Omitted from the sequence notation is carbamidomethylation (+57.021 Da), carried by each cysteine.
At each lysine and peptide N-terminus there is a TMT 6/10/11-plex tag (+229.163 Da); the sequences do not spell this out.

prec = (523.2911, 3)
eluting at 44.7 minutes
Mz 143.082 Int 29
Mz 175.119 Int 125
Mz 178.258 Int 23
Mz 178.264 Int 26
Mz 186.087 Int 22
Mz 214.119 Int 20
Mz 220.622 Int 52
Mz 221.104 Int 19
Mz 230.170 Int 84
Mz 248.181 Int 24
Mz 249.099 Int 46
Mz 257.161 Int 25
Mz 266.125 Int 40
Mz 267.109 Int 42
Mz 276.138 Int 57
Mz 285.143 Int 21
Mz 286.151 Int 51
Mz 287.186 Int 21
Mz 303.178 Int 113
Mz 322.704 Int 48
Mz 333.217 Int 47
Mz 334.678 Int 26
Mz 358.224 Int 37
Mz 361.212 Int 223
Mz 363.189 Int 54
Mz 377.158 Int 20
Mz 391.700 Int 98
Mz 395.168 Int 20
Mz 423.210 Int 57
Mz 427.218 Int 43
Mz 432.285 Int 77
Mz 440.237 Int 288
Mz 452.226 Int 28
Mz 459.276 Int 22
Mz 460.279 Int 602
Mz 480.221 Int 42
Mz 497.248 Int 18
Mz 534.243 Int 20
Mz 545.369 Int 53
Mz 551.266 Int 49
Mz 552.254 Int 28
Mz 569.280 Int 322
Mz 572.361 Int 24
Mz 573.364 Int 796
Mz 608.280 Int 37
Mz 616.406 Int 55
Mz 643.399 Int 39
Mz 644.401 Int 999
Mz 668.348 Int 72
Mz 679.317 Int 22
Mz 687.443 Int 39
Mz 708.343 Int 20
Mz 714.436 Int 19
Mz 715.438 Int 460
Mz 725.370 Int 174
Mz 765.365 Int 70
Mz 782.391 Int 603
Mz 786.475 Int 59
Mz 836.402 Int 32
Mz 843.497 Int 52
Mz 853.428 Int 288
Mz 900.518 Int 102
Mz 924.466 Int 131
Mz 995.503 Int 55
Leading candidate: MVLAAAGGVEHQR
Estimated confidence: confident, 99%
Precursor mass error: +0.7 ppm; Share of listed intensity explained: 93%; Bond coverage: 12 of 12; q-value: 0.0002; Precursor neutral mass: 1566.851 Da; Residues the ladder does not order: none
Identified fragments:
644.401: b4
573.364: b3
782.391: y7
460.279: b2
715.438: b5
569.280: y4
440.237: y3
853.428: y8
361.212: b1
725.370: y6
924.466: y9
175.119: y1
303.178: y2
900.518: b8
391.700: y7^2+
230.170: whole tag
432.285: a2
668.348: y5
765.365: y7-NH3
786.475: b6
276.138: y4-H2O^2+
423.210: y3-NH3
616.406: a4
995.503: y10
363.189: y6^2+
545.369: a3
220.622: y3^2+
843.497: b7
286.151: y2-NH3
551.266: y4-H2O
333.217: a1
249.099: internal EH-H2O
427.218: y8^2+
267.109: internal EH
266.125: internal HQ
687.443: a5
836.402: y8-NH3
143.082: internal AA
552.254: y4-NH3
334.678: y5^2+
186.087: internal AGG
285.143: y4^2+
708.343: y6-NH3
214.119: internal AAA
395.168: internal EHQ
377.158: internal EHQ-H2O

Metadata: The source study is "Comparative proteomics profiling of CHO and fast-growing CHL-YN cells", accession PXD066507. Sample source (organism): Cricetulus griseus. Sample details: tmt channels: CHO-K1-IgG cells, CHL-YN-IgG cells, lung tissue (triplicates); fraction: 12. Digestion protease: trypsin. How were the spectra acquired? On Orbitrap Fusion Lumos, using HCD.